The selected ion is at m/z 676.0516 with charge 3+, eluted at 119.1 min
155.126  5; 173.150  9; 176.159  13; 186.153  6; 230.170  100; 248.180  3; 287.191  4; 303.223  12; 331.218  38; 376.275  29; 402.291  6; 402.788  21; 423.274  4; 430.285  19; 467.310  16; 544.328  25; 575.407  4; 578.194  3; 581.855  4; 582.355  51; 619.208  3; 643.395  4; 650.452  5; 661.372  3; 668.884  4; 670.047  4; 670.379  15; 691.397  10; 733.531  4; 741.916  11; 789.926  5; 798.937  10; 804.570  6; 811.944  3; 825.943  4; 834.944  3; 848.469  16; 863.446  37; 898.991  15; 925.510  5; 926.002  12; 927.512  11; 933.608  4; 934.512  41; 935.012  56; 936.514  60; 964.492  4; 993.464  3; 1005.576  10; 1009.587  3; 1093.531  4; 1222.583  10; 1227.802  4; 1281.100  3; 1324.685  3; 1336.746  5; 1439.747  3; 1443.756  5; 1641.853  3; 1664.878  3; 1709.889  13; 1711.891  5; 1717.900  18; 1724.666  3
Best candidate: (+229.16)-TVNFGDTEEAK(+229.16)K(+229.16) (confidence 0.99)
Modified residues: a TMT 6/10/11-plex tag on the N-terminus, a TMT 6/10/11-plex tag on K11 and a TMT 6/10/11-plex tag on K12
Monoisotopic mass: 2025.1351 Da
Mass error: -1.1 ppm
Matched intensity: 56%
Bond coverage: 10 of 11
From protein: Alpha-1-antitrypsin (SERPINA1, P01009)
Observed mass: 2025.133 Da
Specificity: one end was not made by the enzyme
Order taken from the database: G5-D6
Peaks accounted for: {"cleaved tag": 230.17, "a1": 303.22, "b1": 331.22, "y1": 376.28, "a2": 402.29, "y3++": 402.79, "b2": 430.29, "y4++": 467.31, "b3": 544.33, "y6++": 582.36, "precursor-H2O+++": 670.05, "precursor-NH3+++": 670.38, "b4": 691.40, "y2": 733.53, "y9++": 741.92, "y10-H2O++": 789.93, "y10++": 798.94, "y3": 804.57, "b11++": 825.94, "y11++": 848.47, "b6": 863.45, "y4": 933.61, "b7": 964.49, "b8": 1093.53, "b9": 1222.58}

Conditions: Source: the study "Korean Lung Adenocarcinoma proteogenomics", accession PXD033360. The sample comes from Homo sapiens. Sample details: material: lung tissue; clinical group: never-smoker lung adenocarcinoma without EGFR or ALK alteration; extract: tryptic peptides, high-pH reversed-phase fraction, global proteome; fraction: 18. Digested with trypsin. The peptide ions were fragmented by HCD; the mass spectrometer was Q Exactive.